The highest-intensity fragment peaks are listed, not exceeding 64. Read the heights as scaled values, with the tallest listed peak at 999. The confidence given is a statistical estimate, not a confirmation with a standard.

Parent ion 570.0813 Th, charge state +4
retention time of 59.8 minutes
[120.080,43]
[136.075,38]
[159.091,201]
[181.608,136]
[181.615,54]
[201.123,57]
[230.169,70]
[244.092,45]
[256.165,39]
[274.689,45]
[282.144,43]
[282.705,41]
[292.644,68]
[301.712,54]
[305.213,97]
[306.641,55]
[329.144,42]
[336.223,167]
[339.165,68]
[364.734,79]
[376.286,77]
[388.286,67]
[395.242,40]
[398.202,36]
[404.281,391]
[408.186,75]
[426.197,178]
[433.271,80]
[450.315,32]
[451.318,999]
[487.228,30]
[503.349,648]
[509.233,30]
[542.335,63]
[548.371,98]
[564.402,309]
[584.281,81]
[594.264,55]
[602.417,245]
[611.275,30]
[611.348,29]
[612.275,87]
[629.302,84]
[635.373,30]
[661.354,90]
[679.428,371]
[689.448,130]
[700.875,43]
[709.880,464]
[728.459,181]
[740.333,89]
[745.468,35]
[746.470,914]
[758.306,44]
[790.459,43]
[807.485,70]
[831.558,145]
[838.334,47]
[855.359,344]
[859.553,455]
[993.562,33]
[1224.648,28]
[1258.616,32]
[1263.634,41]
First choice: [TMTpro]-VVVSGLPPSGSWQDLK[TMTpro]
Chance of being right: 0.99
Modifications: a TMTpro tag on the N-terminus and a TMTpro tag on K16
Formula: C92[13C]14H171N21[15N]4O29
Precursor mass error: -2.8 ppm
Explained intensity: 73%
Bonds covered: 13 of 15
Protein: Serine/arginine-rich splicing factor 1 (SRSF1, Q07955)
Position in protein: 123-138
Taxon: Homo sapiens
Peaks accounted for: 451.318 y1, 564.402 y2, 282.705 y2^2+, 679.428 y3, 807.485 y4, 993.562 y5, 1224.648 y8, 661.354 y9^2+, 709.880 y10^2+, 404.281 b1, 503.349 b2, 602.417 b3, 689.448 b4, 746.470 b5, 859.553 b6, 790.459 y4-17, 395.242 y4-18^2+, 700.875 y10-18^2+, 728.459 b5-18, 376.286 a1, 831.558 a6, 244.092 internal-QD, 282.144 internal-PPS, 329.144 internal-PSGS, 339.165 internal-PPSG, 426.197 internal-PPSGS, 612.275 internal-PPSGSW, 159.091 imm W, 305.213 cleaved tag

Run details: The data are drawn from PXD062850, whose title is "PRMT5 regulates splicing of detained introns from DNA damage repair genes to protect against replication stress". The specimen is from Homo sapiens. Urea lysis, reduction and alkylation, chloroform-methanol precipitation, LysC/trypsin digestion, TMT labelling, basic pH reversed-phase fractionation (96 concatenated to 24, 12 analysed), LC-MS/MS on Orbitrap Eclipse. Digest: trypsin. Peptides were fragmented with HCD and the spectra were recorded on Orbitrap Eclipse.